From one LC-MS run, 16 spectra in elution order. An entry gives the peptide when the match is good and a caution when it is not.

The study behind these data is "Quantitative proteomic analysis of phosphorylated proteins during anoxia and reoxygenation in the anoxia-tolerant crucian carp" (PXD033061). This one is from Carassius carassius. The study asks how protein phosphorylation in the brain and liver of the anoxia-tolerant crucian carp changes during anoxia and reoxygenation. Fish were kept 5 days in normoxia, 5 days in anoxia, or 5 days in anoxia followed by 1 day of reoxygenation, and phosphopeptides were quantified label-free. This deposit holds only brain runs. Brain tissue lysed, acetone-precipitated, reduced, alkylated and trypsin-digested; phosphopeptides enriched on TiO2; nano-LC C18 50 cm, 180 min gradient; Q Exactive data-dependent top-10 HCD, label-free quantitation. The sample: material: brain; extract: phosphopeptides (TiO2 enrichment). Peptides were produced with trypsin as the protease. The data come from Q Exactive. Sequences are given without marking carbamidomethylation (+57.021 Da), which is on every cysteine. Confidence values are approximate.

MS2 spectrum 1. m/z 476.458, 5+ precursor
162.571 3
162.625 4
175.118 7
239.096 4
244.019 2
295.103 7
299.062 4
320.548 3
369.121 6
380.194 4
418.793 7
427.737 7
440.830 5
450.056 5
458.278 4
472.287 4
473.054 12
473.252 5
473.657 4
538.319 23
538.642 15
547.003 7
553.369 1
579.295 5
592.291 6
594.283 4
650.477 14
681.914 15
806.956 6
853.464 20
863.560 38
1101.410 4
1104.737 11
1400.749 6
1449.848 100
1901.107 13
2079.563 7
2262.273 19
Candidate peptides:
  QAS(+79.97)KTGLYSEELKPRPPLKR [about even, 50%]
  QASKT(+79.97)GLYSEELKPRPPLKR [about even, 40%]
Matched peaks, assuming the first:
175.118 y(1)
863.560 y(7)
1104.737 y(9)
681.914 y(11)++
1449.848 y(12)
806.956 y(13)++
538.319 y(13)+++
239.096 b(4)-H2O++
473.054 precursor-NH3^5
473.252 precursor-NH3^5 M+1

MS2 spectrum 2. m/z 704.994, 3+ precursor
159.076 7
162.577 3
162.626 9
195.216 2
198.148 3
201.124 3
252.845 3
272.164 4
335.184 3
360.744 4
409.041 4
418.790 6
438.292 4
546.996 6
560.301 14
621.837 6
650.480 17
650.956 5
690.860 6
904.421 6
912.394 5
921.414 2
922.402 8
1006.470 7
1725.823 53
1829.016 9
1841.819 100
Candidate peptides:
  TGISEESS(+79.97)PKLDQTPQSTK [about even, 60%]
  TGISEES(+79.97)SPKLDQTPQSTK [less likely, 15%]
  TGIS(+79.97)EESSPKLDQTPQSTK [less likely, 15%]
Matched peaks, assuming the first:
560.301 y(5)
904.421 y(8)
621.837 y(11)++
1841.819 y(16)
921.414 y(16)++
1006.470 y(18)++
159.076 b(2)
272.164 b(3)
912.394 y(16)-H2O++
201.124 int. IS

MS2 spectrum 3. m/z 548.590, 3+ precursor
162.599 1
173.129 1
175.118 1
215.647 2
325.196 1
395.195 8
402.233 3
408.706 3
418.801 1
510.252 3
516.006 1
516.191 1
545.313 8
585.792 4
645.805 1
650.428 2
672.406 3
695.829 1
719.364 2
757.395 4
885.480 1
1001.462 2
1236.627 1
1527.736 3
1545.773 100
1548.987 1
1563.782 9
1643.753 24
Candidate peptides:
  RVS(+79.97)FGLDEDDRVR [highly likely, 90%]
Formula: C65H107N22O26P
Cleavages seen: 4 of 12
Matched peaks:
175.118 y(1)
215.647 y(3)++
545.313 y(4)
395.195 y(6)++
645.805 y(11)-H3PO4++
325.196 b(3)-H3PO4
757.395 b(7)-H3PO4
1001.462 b(9)-H3PO4
1643.753 precursor

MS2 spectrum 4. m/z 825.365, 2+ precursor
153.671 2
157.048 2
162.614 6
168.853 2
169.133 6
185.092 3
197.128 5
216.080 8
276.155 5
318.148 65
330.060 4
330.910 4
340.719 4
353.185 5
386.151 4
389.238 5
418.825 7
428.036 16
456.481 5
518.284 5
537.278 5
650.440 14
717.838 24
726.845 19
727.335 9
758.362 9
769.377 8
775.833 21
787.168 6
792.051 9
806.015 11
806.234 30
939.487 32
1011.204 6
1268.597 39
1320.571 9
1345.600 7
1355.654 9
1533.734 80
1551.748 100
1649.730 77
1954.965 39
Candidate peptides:
  VPSS(+79.97)MEGINHELEK [more likely than not, 80%]
  VPS(+79.97)SMEGINHELEK [less likely, 20%]
Matched peaks, assuming the first:
276.155 y(2)
389.238 y(3)
518.284 y(4)
769.377 y(6)
939.487 y(8)
775.833 y(13)++
197.128 b(2)
1268.597 y(11)-H3PO4
726.845 y(13)-H3PO4++
353.185 b(4)-H3PO4
169.133 a(2)
1649.730 precursor

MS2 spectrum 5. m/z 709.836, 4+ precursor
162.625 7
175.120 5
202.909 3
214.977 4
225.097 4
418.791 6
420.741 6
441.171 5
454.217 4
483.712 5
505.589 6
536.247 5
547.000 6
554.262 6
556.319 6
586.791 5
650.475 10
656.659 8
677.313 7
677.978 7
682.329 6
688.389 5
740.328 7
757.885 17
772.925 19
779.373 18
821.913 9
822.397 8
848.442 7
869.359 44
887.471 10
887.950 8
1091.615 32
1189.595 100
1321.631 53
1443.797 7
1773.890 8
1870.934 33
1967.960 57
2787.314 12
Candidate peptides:
  DTHSLGEEPPMGAPLDPGRRS(+79.97)PVGGAR [highly likely, 90%]
Formula: C115H187N38O42PS
Cleavages seen: 11 of 26
Matched peaks:
175.120 y(1)
556.319 y(6)
1189.595 y(11)
757.885 y(14)++
505.589 y(14)+++
821.913 y(16)++
1773.890 y(17)
1870.934 y(18)
1967.960 y(19)
656.659 y(19)+++
441.171 b(4)
554.262 b(5)
740.328 b(7)
869.359 b(8)
483.712 b(9)++
1091.615 y(11)-H3PO4
586.791 y(11)-NH3++
772.925 y(16)-H3PO4++
536.247 b(5)-H2O
225.097 int. HS

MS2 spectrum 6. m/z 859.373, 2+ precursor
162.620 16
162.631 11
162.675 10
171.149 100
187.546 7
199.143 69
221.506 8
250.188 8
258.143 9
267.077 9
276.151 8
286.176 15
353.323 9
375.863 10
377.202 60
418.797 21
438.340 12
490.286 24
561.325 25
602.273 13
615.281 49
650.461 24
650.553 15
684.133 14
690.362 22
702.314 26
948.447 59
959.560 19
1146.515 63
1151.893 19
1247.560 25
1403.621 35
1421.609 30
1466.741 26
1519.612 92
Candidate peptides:
  VVSSTS(+79.97)EEEEALTEK [highly likely, 90%]
  VVSST(+79.97)SEEEEALTEK [less likely, 5%]
Formula: C67H113N16O34P
Cleavages seen: 8 of 14
Matched peaks, assuming the first:
276.151 y(2)
377.202 y(3)
490.286 y(4)
561.325 y(5)
690.362 y(6)
948.447 y(8)
1519.612 y(13)
199.143 b(2)
286.176 b(3)
258.143 y(2)-H2O
1146.515 y(10)-H3PO4
1247.560 y(11)-H3PO4
1421.609 y(13)-H3PO4
171.149 a(2)

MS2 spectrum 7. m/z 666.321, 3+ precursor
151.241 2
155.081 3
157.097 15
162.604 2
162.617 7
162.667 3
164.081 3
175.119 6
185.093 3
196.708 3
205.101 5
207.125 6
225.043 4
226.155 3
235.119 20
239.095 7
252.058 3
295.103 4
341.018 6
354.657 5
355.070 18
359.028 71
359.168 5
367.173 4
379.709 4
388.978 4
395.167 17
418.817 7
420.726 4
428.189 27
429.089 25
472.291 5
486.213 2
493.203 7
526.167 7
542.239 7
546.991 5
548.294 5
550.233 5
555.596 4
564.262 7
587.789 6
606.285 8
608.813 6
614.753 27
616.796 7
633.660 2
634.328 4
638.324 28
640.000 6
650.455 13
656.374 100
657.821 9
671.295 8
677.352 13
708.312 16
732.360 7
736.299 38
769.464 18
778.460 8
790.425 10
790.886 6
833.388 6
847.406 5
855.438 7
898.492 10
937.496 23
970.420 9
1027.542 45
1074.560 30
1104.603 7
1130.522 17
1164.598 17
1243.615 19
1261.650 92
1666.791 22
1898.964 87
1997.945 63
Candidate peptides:
  SRDS(+79.97)PIPHEELPSPLSR [highly likely, 95%]
Formula: C82H134N25O31P
Cleavages seen: 10 of 16
Matched peaks:
175.119 y(1)
472.291 y(4)
656.374 y(6)
769.464 y(7)
898.492 y(8)
1027.542 y(9)
1164.598 y(10)
1261.650 y(11)
359.168 b(3)
526.167 b(4)
736.299 b(6)
970.420 b(8)
550.233 b(9)++
614.753 b(10)++
671.295 b(11)++
428.189 b(4)-H3PO4
638.324 b(6)-H3PO4
1130.522 b(10)-H3PO4
1243.615 b(11)-H3PO4
708.312 a(6)
633.660 precursor-H3PO4+++
157.097 int. PS-CO
185.093 int. PS
207.125 int. PH-CO
235.119 int. PH
493.203 int. PHEE
606.285 int. PHEEL

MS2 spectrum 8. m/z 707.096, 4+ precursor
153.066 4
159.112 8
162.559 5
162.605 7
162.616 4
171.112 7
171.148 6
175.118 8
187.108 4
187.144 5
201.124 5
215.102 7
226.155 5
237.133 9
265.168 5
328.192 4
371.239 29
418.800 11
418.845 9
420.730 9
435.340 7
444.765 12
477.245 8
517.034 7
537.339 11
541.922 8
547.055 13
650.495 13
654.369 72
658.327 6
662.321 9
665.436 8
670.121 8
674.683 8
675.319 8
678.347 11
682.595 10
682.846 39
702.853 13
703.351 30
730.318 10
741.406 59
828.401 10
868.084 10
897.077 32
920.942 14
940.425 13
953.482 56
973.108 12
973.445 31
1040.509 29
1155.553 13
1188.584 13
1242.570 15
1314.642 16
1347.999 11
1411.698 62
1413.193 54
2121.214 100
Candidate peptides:
  KPTPLKPGS(+79.97)PYSIHSDSPDSPWPVR [highly likely, 90%]
  KPTPLKPGSPY(+79.97)SIHSDSPDSPWPVR [less likely, 5%]
Formula: C125H190N33O40P
Cleavages seen: 11 of 24
Matched peaks, assuming the first:
175.118 y(1)
371.239 y(3)
654.369 y(5)
741.406 y(6)
953.482 y(8)
477.245 y(8)++
1040.509 y(9)
1155.553 y(10)
1242.570 y(11)
226.155 b(2)
537.339 b(5)
665.436 b(6)
444.765 b(9)-H3PO4++
658.327 b(12)-H2O++
682.595 precursor-H3PO4++++
1413.193 precursor++

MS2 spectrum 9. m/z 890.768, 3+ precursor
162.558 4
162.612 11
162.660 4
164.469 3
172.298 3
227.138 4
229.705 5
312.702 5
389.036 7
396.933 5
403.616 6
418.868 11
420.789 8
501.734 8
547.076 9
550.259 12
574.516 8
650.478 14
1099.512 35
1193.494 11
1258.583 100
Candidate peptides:
  ANHDVQHVEVELVTPPPAAPGTS(+79.97)PK [about even, 50%]
  ANHDVQHVEVELVTPPPAAPGT(+79.97)SPK [less likely, 10%]
Matched peaks, assuming the first:
501.734 y(10)++
1099.512 y(11)
550.259 y(11)++
1258.583 b(11)
227.138 y(2)-NH3

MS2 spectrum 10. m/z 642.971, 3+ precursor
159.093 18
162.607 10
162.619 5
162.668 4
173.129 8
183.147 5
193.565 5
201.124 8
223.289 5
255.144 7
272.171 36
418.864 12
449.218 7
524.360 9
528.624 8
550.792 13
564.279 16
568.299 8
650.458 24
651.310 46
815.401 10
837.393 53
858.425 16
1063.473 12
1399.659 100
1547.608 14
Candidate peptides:
  LSTKPGIS(+79.97)PEWSYEPR [highly likely, 95%]
Formula: C84H128N21O29P
Cleavages seen: 6 of 15
Matched peaks:
272.171 y(2)
564.279 y(4)
651.310 y(5)
837.393 y(6)
1063.473 y(8)
201.124 b(2)
255.144 y(2)-NH3
1399.659 y(12)-H3PO4
858.425 y(15)-H3PO4++
173.129 a(2)
159.093 immonium W

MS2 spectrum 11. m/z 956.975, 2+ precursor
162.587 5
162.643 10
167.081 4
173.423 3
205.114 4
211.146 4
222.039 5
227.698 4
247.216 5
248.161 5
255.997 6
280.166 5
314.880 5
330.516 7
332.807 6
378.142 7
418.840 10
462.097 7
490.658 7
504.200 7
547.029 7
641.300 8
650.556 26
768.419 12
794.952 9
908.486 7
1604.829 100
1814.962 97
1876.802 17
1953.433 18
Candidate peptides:
  LPS(+79.97)PTPENKDLFFVTK [about even, 60%]
Matched peaks:
248.161 y(2)
768.419 y(13)++
211.146 b(2)
378.142 b(3)
1604.829 y(14)-H3PO4
280.166 b(3)-H3PO4

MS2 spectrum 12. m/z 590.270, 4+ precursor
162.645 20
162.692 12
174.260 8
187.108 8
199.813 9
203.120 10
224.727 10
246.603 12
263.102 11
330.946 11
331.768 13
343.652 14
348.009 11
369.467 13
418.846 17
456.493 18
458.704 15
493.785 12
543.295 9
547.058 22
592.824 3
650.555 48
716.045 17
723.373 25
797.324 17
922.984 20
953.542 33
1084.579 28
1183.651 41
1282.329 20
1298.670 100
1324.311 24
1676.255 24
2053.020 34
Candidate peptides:
  (+42.01)-S(+79.97)EKDTETFDVMELAEHVKK [about even, 40%]
  (+42.01)-SEKDT(+79.97)ETFDVMELAEHVKK [less likely, 35%]
  (+42.01)-SEKDTET(+79.97)FDVMELAEHVKK [less likely, 10%]
Matched peaks, assuming the first:
953.542 y(8)
1084.579 y(9)
1183.651 y(10)
1298.670 y(11)
723.373 y(12)++

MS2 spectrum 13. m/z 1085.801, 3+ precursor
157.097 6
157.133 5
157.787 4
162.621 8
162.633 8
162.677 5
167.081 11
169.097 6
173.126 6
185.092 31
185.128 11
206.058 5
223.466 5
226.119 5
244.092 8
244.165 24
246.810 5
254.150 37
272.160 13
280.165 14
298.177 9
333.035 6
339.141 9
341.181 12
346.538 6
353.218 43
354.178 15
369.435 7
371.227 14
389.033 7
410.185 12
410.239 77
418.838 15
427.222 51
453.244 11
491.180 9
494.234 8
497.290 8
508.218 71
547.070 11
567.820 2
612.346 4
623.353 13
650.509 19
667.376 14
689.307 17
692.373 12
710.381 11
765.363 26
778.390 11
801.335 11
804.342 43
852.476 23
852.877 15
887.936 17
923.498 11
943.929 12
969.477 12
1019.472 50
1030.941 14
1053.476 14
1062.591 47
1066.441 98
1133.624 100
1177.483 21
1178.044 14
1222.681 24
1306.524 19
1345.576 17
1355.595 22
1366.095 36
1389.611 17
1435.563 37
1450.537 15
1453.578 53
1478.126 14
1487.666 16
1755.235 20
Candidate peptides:
  PSIEFDDSKPSWADQVEEEGDEGSLPS(+79.97)PK [highly likely, 90%]
Formula: C137H204N33O57P
Cleavages seen: 13 of 28
Matched peaks:
244.165 y(2)
508.218 y(4)
765.363 y(7)
1066.441 y(10)
1453.578 y(13)
185.092 b(2)
298.177 b(3)
427.222 b(4)
689.307 b(6)
804.342 b(7)
1019.472 b(9)
1389.611 b(12)
1030.941 b(18)++
410.239 y(4)-H3PO4
667.376 y(7)-H3PO4
1177.483 y(11)-H2O
1306.524 y(12)-H2O
1355.595 y(13)-H3PO4
1435.563 y(13)-H2O
167.081 b(2)-H2O
280.165 b(3)-H2O
1366.095 b(25)-NH3++
157.097 a(2)
244.092 int. DQ

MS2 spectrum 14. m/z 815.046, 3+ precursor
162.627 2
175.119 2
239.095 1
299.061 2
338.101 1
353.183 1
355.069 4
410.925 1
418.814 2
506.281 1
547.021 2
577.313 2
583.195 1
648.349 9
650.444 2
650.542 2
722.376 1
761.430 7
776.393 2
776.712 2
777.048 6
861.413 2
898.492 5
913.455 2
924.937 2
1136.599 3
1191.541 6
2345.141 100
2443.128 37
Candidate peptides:
  RGLS(+79.97)LDSAMYDQQHLAASMLR [highly likely, 85%]
  RGLSLDS(+79.97)AMYDQQHLAASMLR [less likely, 5%]
Formula: C99H164N31O35PS2
Cleavages seen: 7 of 20
Matched peaks, assuming the first:
175.119 y(1)
506.281 y(4)
577.313 y(5)
648.349 y(6)
761.430 y(7)
898.492 y(8)
861.413 y(15)++
1136.599 y(10)-H2O
239.095 b(4)-NH3++
913.455 b(9)-H3PO4
1191.541 b(11)-H3PO4
2443.128 precursor

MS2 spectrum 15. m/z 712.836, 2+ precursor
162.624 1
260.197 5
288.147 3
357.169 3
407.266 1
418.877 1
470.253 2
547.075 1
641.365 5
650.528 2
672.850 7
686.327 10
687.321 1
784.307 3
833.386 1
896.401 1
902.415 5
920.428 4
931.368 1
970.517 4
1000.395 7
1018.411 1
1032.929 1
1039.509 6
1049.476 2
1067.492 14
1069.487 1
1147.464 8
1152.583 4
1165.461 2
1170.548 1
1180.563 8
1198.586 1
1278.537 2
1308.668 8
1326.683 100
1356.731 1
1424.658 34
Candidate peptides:
  RMS(+79.97)LTDFSFIK [almost certain, 98%]
Formula: C61H98N15O20PS
Cleavages seen: 7 of 10
Matched peaks:
260.197 y(2)
407.266 y(3)
641.365 y(5)
970.517 y(8)
288.147 b(2)
784.307 b(6)
931.368 b(7)
1018.411 b(8)
1165.461 b(9)
1278.537 b(10)
357.169 b(3)-H3PO4
470.253 b(4)-H3PO4
686.327 b(6)-H3PO4
833.386 b(7)-H3PO4
920.428 b(8)-H3PO4
1000.395 b(8)-H2O
1067.492 b(9)-H3PO4
1147.464 b(9)-H2O
1180.563 b(10)-H3PO4
1424.658 precursor

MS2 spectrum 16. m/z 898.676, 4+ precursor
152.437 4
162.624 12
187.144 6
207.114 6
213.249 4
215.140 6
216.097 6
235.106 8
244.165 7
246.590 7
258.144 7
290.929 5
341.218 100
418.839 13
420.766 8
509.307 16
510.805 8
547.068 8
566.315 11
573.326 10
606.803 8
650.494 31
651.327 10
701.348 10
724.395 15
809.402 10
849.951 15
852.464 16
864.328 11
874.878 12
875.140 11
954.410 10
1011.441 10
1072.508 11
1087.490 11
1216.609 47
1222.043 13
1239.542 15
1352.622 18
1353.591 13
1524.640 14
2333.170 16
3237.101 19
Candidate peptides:
  AYLGPGSTS(+79.97)PVELITNSTSISGYGSGYQTNPAPPK [about even, 50%]
  AY(+79.97)LGPGSTSPVELITNSTSISGYGSGYQTNPAPPK [less likely, 15%]
  AYLGPGS(+79.97)TSPVELITNSTSISGYGSGYQTNPAPPK [less likely, 10%]
  AYLGPGST(+79.97)SPVELITNSTSISGYGSGYQTNPAPPK [less likely, 5%]
Matched peaks, assuming the first:
244.165 y(2)
341.218 y(3)
509.307 y(5)
724.395 y(7)
852.464 y(8)
1216.609 y(12)
235.106 b(2)
1239.542 b(12)
1352.622 b(13)
207.114 a(2)
187.144 int. IT-CO
215.140 int. IT
216.097 int. TN
258.144 int. ISG